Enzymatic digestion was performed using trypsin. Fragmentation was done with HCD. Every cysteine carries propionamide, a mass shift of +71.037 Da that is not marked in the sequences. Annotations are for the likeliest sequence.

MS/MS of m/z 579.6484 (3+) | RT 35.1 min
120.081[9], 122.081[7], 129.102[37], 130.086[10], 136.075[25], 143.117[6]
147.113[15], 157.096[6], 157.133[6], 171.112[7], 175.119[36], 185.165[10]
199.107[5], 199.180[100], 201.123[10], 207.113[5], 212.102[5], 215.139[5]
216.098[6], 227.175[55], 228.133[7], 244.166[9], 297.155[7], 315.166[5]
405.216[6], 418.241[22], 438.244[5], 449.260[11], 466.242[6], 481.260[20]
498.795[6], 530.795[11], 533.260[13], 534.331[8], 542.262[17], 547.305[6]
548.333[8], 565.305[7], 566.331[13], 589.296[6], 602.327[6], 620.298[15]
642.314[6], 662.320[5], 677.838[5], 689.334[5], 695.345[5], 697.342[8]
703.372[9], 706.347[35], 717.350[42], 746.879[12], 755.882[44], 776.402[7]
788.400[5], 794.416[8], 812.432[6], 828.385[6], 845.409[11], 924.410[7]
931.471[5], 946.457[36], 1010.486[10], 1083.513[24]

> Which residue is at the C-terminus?
That is arginine (R).

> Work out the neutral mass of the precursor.
That works out to 1735.923 Da: (m/z − 1.00728) × 3.

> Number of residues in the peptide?
16 residues long.

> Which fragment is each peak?
y1 +R = 175.119 | y3 +KD = 418.241 | y5 +SD = 620.298 | y6 +P = 717.350 | y7 +Q = 845.409 | y8 +T = 946.457 | y9 +H = 1083.513 | y9++ = 542.262 | y11++ +SI = 642.314 | y12++ +A = 677.838 | y13++ +G = 706.347 | y14++ +V = 755.882 | y15++ +L = 812.432 | b2 +LL = 227.175 | y7-NH3 = 828.385 | y13-H2O++ = 697.342 | y14-H2O++ = 746.879 | a2 = 199.180 | int. VG-CO = 129.102 | int. VG = 157.096 | int. SI = 201.123 | int. GAS = 216.098 | int. VGA = 228.133 | int. VGAS = 315.166

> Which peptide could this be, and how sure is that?
1. LLVGASIHTQPSDKDR: 0.99

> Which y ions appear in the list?
y1, y3, y5, y6, y7, y8, y9, y11, y12, y13, y14 and y15.

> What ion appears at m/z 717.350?
mz=717.350; ion=y6; description=the last 6 residues (PSDKDR), charge 1+

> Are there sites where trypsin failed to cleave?
Yes; the enzyme missed 1, after K14.

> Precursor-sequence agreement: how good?
The m/z calculates to 579.6478, so the error is +1.0 ppm.